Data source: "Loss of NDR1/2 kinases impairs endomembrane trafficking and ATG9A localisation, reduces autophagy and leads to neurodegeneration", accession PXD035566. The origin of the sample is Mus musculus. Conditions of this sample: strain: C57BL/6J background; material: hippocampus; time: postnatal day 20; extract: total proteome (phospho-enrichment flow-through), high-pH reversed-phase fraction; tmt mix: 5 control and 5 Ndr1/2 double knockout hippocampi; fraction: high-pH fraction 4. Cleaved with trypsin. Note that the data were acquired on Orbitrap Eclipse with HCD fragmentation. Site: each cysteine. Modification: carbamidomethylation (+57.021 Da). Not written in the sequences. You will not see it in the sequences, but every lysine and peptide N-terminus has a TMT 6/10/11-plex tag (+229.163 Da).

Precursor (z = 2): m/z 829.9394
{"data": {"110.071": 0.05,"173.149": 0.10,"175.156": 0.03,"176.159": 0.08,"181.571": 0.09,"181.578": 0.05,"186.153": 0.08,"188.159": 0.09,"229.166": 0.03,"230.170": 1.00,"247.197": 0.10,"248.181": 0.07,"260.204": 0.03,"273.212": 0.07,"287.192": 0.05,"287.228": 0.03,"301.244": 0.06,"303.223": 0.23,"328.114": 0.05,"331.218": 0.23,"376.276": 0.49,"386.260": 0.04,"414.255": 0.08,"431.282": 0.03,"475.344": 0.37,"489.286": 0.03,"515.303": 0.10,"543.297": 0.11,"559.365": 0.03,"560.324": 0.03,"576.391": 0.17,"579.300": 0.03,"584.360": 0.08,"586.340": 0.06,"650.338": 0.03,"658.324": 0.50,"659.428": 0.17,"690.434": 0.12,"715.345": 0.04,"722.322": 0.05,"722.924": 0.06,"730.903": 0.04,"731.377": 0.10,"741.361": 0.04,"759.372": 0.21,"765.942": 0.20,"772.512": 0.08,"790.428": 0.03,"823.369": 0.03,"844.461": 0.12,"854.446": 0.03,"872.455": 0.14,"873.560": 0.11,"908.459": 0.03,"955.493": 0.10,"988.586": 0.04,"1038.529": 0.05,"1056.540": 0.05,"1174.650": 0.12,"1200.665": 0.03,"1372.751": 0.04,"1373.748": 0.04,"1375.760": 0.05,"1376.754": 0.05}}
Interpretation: TM(ox)EDTLM(ox)TVK
Match confidence: 99%
Mods: oxidation on M2 and oxidation on M7
Mass error: -1.8 ppm
Observed mass: 1657.864 Da
Order not fixed by the main ion series: M2-D4, L6-M7
Annotated peaks: 230.170 = intact tag | 303.223 = a1 | 331.218 = b1 | 376.276 = y1 | 414.255 = b2-CH4SO | 475.344 = y2 | 543.297 = b3-CH4SO | 559.365 = y3-NH3 | 576.391 = y3 | 579.300 = a3 | 658.324 = b4-CH4SO | 659.428 = y4-CH4SO | 722.322 = b4 | 759.372 = b5-CH4SO | 772.512 = y5-CH4SO | 823.369 = b5 | 872.455 = b6-CH4SO | 873.560 = y6-CH4SO | 988.586 = y7-CH4SO